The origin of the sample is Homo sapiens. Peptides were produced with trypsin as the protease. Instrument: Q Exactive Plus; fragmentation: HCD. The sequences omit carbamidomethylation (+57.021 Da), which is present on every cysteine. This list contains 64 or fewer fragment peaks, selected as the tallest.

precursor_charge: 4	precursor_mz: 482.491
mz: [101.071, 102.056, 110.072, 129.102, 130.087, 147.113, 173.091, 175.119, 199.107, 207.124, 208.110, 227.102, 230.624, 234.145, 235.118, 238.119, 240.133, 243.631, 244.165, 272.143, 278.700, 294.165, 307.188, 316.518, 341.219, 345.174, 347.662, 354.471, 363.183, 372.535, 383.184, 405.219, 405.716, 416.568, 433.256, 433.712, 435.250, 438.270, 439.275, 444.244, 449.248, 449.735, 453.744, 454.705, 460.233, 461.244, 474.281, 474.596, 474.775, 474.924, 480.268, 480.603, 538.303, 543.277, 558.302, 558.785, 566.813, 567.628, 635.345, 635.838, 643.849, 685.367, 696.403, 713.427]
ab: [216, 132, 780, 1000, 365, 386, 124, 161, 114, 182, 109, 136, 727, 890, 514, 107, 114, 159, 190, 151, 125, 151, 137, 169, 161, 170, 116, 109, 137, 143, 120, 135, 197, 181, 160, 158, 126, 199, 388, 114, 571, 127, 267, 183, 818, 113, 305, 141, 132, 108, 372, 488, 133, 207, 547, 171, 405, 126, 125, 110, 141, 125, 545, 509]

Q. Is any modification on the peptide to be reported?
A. Yes, it bears phosphorylation on T13.

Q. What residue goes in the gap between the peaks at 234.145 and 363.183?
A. For a gap of 129.038, the match is glutamate (E), with residue mass 129.043.

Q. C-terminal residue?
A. Lysine (K)

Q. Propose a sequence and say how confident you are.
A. KRVSLEPHQGPGT[Phospho]PESK [0.99]

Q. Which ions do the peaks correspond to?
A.
  129.10 y1-H2O
  234.15 y2
  460.23 y4
  110.07 immonium H
  230.62 y4(2+)
  558.30 b10-NH3(2+)
  696.40 b6-NH3
  235.12 int. PH
  713.43 b6
  566.81 b10(2+)
  147.11 y1
  130.09 y1-NH3
  474.28 b8(2+)
  101.07 immonium Q
  543.28 y5-H3PO4
  207.12 int. PH-CO
  345.17 y3-H2O
  316.52 b8(3+)
  272.14 y5-H3PO4(2+)
  643.85 b12(2+)
  363.18 y3
  227.10 int. EP
  538.30 b9(2+)
  102.06 immonium E
  685.37 b13-H3PO4(2+)
  635.35 b12-NH3(2+)
  173.09 y3-H2O(2+)
  199.11 int. EP-CO

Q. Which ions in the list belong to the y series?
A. y1, y2, y3 and y4.